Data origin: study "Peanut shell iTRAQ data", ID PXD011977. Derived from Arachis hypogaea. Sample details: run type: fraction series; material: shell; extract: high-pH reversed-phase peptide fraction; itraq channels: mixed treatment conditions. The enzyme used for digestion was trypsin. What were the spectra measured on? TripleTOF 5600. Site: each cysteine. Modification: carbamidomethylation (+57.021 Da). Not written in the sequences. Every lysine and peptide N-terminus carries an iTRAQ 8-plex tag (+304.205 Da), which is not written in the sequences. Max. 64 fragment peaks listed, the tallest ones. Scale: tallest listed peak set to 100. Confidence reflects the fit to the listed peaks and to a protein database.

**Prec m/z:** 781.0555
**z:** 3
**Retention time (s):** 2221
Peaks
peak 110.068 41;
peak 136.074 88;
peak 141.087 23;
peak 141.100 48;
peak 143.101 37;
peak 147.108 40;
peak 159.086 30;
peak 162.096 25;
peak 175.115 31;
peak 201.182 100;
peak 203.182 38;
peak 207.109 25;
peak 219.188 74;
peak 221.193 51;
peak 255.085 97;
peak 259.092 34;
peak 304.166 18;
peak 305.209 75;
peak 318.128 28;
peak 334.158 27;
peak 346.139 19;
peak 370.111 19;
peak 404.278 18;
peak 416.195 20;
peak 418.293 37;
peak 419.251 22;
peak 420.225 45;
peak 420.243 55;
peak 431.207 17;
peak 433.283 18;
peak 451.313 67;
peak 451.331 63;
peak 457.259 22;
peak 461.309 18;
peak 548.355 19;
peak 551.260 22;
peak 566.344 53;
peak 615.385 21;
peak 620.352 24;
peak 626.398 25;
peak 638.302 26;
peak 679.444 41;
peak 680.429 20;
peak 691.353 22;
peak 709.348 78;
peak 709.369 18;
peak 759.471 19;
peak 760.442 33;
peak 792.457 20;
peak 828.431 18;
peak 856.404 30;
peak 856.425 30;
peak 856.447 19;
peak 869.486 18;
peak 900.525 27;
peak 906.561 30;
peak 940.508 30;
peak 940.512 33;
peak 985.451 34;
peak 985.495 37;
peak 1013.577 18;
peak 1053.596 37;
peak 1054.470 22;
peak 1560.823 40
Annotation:
y1+ +K: 451.31
y2+ +D: 566.34
y6+: 906.56
b1+ +D: 420.24
b3+ +MS: 638.30
b4+ +A: 709.35
b5+ +F: 856.43
b6+ +E: 985.45
b7-H2O+: 1054.47
First choice: DMSAFESESFGAVIDK
Match confidence: confident, 99%
Modified residues: only the fixed ones | Monoisotopic mass: 2340.1769 Da | Precursor error: -13.7 ppm | Bonds covered: 8 of 15 | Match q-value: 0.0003